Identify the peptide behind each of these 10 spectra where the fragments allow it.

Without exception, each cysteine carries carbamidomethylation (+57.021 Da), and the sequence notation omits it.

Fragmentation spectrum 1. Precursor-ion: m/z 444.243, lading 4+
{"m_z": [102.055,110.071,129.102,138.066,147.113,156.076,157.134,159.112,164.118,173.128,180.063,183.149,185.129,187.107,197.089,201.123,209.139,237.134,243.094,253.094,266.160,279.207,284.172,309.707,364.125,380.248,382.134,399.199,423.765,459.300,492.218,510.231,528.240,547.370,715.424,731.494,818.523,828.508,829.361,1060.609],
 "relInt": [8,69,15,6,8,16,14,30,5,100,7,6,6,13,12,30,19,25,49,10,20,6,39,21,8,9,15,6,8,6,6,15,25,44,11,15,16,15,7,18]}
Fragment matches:
147.11	y1 +K
284.17	y2 +H
399.20	y3 +D
528.24	y4 +E
829.36	y7 +DSV
237.13	b2 +HV
380.25	b7(2+)
423.77	b8(2+) +S
1060.61	b10 +VD
129.10	y1-18
266.16	y2-18
510.23	y4-18
828.51	b8-18
209.14	a2
364.13	internal EDH-18
382.13	internal EDH
102.06	imm E
110.07	imm H
Best match: HVKPIALSVDSVEDHK
Confidence: high, 99%
Lower-ranked matches: none
Mods: none
Intensity explained: 43%

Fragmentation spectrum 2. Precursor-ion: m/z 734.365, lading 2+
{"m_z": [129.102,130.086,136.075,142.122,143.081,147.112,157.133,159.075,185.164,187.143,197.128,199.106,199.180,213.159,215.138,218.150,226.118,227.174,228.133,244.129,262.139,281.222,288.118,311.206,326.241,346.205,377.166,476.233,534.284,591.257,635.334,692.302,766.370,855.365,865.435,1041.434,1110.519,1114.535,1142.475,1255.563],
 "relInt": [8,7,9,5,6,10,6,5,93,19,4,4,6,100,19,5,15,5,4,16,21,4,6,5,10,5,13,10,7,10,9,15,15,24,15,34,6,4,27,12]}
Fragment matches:
147.11	y1 +K
262.14	y2 +D
377.17	y3 +D
476.23	y4 +V
591.26	y5 +D
692.30	y6 +T
855.37	y7 +Y
1041.43	y9 +GE
1142.48	y10 +T
1255.56	y11 +L
213.16	b2 +VL
326.24	b3 +L
129.10	y1-18
130.09	y1-17
244.13	y2-18
185.16	a2
159.08	internal TG
187.14	internal LT-28
197.13	internal LT-18
199.18	internal LL-28
215.14	internal LT
227.17	internal LL
288.12	internal TGE
136.08	imm Y
Best match: VLLTGEYTDVDDK
Confidence: low, 50%
Lower-ranked matches: VILTGEYTDVDDK (low, 50%)

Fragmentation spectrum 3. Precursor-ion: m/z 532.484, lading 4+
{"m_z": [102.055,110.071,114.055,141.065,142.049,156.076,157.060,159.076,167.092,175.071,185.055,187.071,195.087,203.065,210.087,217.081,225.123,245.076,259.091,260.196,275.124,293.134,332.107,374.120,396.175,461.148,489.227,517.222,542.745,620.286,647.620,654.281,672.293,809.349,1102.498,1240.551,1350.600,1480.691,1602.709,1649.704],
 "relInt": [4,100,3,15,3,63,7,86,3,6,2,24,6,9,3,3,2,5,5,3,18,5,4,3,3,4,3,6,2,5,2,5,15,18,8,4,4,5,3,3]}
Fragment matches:
156.08	y1 +H
293.13	y2 +H
672.29	y7
809.35	y8 +H
1102.50	y11 +GHV
620.29	y12(2+) +H
1480.69	y14 +LQ
647.62	y18(3+)
187.07	b2 +DA
275.12	y2-18
1350.60	y13-17
159.08	a2
167.09	internal HG-28
175.07	internal SD-28
185.06	internal SD-18
195.09	internal HG
203.07	internal SD
217.08	internal DE-28
245.08	internal DE
259.09	internal EE
332.11	internal SDE
374.12	internal DEE
461.15	internal SDEE
102.06	imm E
110.07	imm H
Best match: DASDEELQHGHVHGAGGHHH
Confidence: fairly high, 90%
Lower-ranked matches: none
Mods: none
Intensity explained: 86%

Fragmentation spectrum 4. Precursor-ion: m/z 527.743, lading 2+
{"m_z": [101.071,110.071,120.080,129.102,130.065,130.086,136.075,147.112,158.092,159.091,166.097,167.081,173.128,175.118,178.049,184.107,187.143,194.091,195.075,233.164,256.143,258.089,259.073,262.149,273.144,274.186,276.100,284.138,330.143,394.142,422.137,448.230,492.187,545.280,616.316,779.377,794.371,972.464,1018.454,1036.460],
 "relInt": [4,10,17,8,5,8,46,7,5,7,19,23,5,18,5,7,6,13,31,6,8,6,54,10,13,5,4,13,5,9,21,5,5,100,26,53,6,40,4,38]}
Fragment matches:
175.12	y1 +R
262.15	y2 +S
448.23	y3 +W
545.28	y4 +P
273.14	y4(2+)
616.32	y5 +A
779.38	y6 +Y
276.10	b2 +QM[Oxidation]
158.09	y1-17
258.09	b2-18
259.07	b2-17
422.14	b3-17
492.19	b4-18
101.07	a1
256.14	internal PW-28
284.14	internal PW
136.08	imm Y
159.09	imm W
Best match: QM[Oxidation]YAPWSR
Confidence: high, 99%
Lower-ranked matches: none
Mods: oxidation on M2
Intensity explained: 59%

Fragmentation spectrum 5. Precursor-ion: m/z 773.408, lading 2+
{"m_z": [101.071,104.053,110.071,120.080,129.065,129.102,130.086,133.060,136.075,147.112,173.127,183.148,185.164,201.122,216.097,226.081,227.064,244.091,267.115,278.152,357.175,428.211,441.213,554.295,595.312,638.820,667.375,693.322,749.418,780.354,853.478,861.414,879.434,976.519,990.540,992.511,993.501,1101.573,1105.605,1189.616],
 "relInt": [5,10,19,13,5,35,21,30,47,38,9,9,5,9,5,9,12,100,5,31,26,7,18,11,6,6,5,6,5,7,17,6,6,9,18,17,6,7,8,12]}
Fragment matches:
147.11	y1 +K
278.15	y2 +M
441.21	y3 +Y
554.30	y4 +L
667.38	y5 +L
853.48	y7 +SV
990.54	y8 +H
1189.62	y10 +AQ
595.31	y10(2+)
244.09	b2 +DQ
357.18	b3 +I
428.21	b4 +A
693.32	b6 +QH
780.35	b7 +S
879.43	b8 +V
992.51	b9 +L
1105.61	b10 +L
129.10	y1-18
130.09	y1-17
749.42	y6-17
1101.57	y9-17
226.08	b2-18
227.06	b2-17
861.41	b8-18
216.10	a2
101.07	imm Q
104.05	imm M
110.07	imm H
136.08	imm Y
Best match: DQIAQHSVLLYMK
Confidence: high, 99%
Lower-ranked matches: none
Mods: none
Intensity explained: 83%

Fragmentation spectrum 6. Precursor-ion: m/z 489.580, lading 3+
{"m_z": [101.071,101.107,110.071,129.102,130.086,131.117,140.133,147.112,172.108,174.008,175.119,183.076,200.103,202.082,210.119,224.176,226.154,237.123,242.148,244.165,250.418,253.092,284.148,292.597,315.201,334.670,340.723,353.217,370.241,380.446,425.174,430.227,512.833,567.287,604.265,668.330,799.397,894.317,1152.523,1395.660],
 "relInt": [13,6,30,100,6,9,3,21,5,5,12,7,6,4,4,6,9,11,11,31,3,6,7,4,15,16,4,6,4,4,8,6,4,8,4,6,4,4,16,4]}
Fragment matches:
147.11	y1 +K
244.17	y2 +P
315.20	y3 +A
430.23	y4 +D
567.29	y5 +H
284.15	y5(2+)
668.33	y6 +T
334.67	y6(2+)
370.24	b3 +KLQ
799.40	b7
1152.52	b10 +THD
129.10	y1-18
130.09	y1-17
226.15	y2-18
604.27	y11-18(2+)
224.18	b2-18
353.22	b3-17
101.11	a1
172.11	internal QA-28
200.10	internal QA
242.15	internal LQ
253.09	internal HD
425.17	internal THDA
101.07	imm Q
110.07	imm H
Best match: KLQAQDDTHDAPK
Confidence: high, 99%
Lower-ranked matches: none
Mods: none
Intensity explained: 81%

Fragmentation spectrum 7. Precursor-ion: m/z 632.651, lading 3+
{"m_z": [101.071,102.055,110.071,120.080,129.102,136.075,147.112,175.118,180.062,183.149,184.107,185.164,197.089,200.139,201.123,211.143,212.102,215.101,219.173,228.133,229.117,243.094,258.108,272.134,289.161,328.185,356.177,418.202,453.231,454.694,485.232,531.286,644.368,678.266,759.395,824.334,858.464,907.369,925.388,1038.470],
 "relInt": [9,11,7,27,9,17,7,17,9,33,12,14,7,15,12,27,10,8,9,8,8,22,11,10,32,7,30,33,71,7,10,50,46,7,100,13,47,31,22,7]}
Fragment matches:
175.12	y1 +R
289.16	y2 +N
418.20	y3 +E
531.29	y4 +L
644.37	y5 +L
759.40	y6 +D
858.46	y7 +V
212.10	b2 +NP
824.33	b8
925.39	b9 +T
1038.47	b10 +L
272.13	y2-17
678.27	b7-17
907.37	b9-18
184.11	a2
201.12	internal DL-28
215.10	internal VD
229.12	internal DL
258.11	internal AGE
328.19	internal LVD
102.06	imm E
Best match: NPPAGEEETLVDLLENR
Confidence: high, 99%
Lower-ranked matches: none
Mods: none
Intensity explained: 60%

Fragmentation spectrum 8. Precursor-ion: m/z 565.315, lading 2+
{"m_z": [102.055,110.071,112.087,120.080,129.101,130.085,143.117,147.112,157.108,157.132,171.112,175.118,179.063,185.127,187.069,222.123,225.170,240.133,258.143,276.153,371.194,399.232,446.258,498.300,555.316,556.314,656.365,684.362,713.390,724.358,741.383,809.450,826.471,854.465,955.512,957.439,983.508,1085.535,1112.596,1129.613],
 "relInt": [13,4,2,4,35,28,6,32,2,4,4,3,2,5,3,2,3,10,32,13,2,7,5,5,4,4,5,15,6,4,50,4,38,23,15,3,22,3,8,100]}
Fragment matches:
147.11	y1 +K
276.15	y2 +E
446.26	y4 +GI
399.23	b3 +RLE
498.30	b4 +V
555.32	b5 +G
684.36	b6 +E
741.38	b7 +G
371.19	b7(2+)
854.47	b8 +I
983.51	b9 +E
129.10	y1-18
130.09	y1-17
258.14	y2-18
724.36	b7-17
656.37	a6
713.39	a7
826.47	a8
955.51	a9
1129.61	parent
143.12	internal GI-28
171.11	internal GI
187.07	internal GE
102.06	imm E
112.09	imm R-17
Best match: RLEVGEGIEK
Confidence: high, 99%
Lower-ranked matches: none
Mods: none
Intensity explained: 88%

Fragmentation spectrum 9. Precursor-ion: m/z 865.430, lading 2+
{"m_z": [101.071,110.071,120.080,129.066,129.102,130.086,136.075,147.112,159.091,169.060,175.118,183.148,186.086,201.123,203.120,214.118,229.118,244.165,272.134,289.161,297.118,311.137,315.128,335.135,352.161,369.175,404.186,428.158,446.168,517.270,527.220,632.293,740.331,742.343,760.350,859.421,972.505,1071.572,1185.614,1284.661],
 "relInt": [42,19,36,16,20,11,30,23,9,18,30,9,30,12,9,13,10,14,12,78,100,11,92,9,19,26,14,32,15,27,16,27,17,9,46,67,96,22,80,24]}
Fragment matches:
175.12	y1 +R
289.16	y2 +N
404.19	y3 +D
517.27	y4 +I
632.29	y5 +D
760.35	y6 +Q
859.42	y7 +V
972.51	y8 +L
1071.57	y9 +V
1185.61	y10 +N
315.13	b3 +EGQ
446.17	b4 +M
272.13	y2-17
742.34	y6-18
169.06	b2-18
297.12	b3-18
428.16	b4-18
527.22	b5-18
740.33	b7-18
186.09	internal GQ
201.12	internal DI-28
214.12	internal VN
229.12	internal DI
101.07	imm Q
Best match: EGQMVNVLVQDIDNR
Confidence: high, 99%
Lower-ranked matches: none
Mods: none
Intensity explained: 76%

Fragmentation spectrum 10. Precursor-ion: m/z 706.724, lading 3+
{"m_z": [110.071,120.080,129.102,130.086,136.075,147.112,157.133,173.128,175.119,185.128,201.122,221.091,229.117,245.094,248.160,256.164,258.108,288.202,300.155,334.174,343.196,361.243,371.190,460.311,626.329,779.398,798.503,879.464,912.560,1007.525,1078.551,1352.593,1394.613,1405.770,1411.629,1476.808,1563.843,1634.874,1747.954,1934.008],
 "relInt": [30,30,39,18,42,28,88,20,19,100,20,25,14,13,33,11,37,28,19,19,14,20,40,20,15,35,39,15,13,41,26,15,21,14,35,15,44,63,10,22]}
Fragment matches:
147.11	y1 +K
248.16	y2 +T
361.24	y3 +L
460.31	y4 +V
798.50	y8
1405.77	y14
1476.81	y15 +A
1563.84	y16 +S
1634.87	y17 +A
1747.95	y18 +L
1934.01	y20 +AD
185.13	b2 +IA
256.16	b3 +A
371.19	b4 +D
879.46	b19(2+)
129.10	y1-18
130.09	y1-17
157.13	a2
343.20	a4
201.12	internal DL-28
229.12	internal DL
258.11	internal AAD
300.16	internal ADL
110.07	imm H
Best match: IAADLASAGLDAHNPAGIVLTK
Confidence: high, 99%
Lower-ranked matches: none
Mods: none
Intensity explained: 65%

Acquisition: The digesting enzyme was trypsin. Recorded on Q Exactive. Processing: isotope clusters collapsed and converted to charge 1; other peaks left as measured.